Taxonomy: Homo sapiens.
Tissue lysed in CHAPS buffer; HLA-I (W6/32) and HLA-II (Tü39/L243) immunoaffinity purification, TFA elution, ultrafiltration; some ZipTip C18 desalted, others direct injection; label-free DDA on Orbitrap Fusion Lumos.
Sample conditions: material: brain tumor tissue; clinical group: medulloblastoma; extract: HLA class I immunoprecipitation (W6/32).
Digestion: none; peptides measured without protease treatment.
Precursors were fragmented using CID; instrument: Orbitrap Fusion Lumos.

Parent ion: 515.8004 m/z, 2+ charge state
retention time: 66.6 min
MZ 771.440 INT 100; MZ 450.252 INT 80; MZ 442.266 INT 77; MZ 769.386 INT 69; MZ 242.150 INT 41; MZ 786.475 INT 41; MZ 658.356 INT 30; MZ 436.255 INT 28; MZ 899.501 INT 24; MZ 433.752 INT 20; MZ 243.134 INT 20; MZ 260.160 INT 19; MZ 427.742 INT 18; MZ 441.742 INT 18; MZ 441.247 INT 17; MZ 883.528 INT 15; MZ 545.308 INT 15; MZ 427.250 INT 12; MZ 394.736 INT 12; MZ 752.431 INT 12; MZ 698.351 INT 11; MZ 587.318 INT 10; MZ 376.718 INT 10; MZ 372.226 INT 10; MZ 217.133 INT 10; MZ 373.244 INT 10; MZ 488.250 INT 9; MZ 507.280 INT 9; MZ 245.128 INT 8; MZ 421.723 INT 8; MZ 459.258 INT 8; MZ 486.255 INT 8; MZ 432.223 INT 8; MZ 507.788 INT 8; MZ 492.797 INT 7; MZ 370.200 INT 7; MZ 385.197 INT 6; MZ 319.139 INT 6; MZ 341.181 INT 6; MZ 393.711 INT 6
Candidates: {"FPDKVAIQL": "almost certain"}
Mods: none
Order taken from the database: D3-K4
Interpreted peaks: y2 at 260.160; y3 at 373.244; y7 at 786.475; y8 at 883.528; y8++ at 442.266; b2 at 245.128; b4 at 488.250; b5 at 587.318; b6 at 658.356; b7 at 771.440; b8 at 899.501; b8++ at 450.252; y2-H2O at 242.150; y2-NH3 at 243.134; y4-NH3 at 427.250; y8-NH3++ at 433.752; b8-H2O++ at 441.247; b8-NH3++ at 441.742; a2 at 217.133; int. PDK at 341.181